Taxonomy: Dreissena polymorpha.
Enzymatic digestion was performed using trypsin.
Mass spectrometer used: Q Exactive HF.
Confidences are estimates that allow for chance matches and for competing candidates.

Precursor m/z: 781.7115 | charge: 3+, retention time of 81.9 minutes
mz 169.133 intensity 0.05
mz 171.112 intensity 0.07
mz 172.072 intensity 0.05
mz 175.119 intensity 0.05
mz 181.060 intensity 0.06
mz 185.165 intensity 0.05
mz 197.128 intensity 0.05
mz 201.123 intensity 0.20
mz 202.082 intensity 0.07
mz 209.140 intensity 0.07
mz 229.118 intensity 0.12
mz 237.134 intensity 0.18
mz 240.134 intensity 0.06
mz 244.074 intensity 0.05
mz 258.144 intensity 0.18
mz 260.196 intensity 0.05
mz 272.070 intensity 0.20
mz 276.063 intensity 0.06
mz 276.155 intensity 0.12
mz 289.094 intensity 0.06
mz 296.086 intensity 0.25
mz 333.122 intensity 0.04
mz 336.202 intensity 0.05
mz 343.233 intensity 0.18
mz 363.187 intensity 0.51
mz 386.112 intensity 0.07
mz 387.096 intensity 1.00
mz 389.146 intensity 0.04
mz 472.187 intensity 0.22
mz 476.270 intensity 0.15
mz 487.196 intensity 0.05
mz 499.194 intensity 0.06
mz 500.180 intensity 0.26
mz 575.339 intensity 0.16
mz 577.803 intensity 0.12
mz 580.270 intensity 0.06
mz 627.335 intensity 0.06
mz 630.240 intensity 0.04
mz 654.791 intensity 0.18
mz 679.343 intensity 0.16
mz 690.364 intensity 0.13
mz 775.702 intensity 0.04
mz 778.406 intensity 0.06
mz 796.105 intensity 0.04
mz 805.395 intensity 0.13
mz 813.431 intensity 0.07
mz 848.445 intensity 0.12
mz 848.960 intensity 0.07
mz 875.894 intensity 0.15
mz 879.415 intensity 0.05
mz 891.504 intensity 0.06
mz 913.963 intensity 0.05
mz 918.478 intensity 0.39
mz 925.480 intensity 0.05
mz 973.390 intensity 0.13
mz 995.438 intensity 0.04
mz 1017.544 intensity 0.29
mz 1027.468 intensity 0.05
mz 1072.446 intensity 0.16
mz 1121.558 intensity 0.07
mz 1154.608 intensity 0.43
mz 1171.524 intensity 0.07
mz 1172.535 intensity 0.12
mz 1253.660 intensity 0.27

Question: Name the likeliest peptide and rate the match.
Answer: QC(cam)DLMATNGVVHVIDDVISEK
Posterior probability: 0.90

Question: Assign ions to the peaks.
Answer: 276.155 -> y2; 363.187 -> y3; 476.270 -> y4; 575.339 -> y5; 690.364 -> y6; 805.395 -> y7; 918.478 -> y8; 1017.544 -> y9; 1154.608 -> y10; 577.803 -> y10^2; 1253.660 -> y11; 627.335 -> y11^2; 848.445 -> y16^2; 913.963 -> y17^2; 289.094 -> b2; 258.144 -> y2-18; 272.070 -> b2-17; 386.112 -> b3-18; 387.096 -> b3-17; 499.194 -> b4-18; 500.180 -> b4-17; 630.240 -> b5-18; 973.390 -> b9-18; 1072.446 -> b10-18; 1171.524 -> b11-18; 654.791 -> b12-18^2; 875.894 -> b16-18^2; 775.702 -> prec-18^3; 172.072 -> internal NG; 201.123 -> internal IS; 209.140 -> internal VH-28; 229.118 -> internal DL; 237.134 -> internal VH; 276.063 -> internal C(cam)D; 336.202 -> internal VVH; 389.146 -> internal C(cam)DL

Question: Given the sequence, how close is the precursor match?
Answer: Calculated m/z 781.7155 implies an error of -5.1 ppm.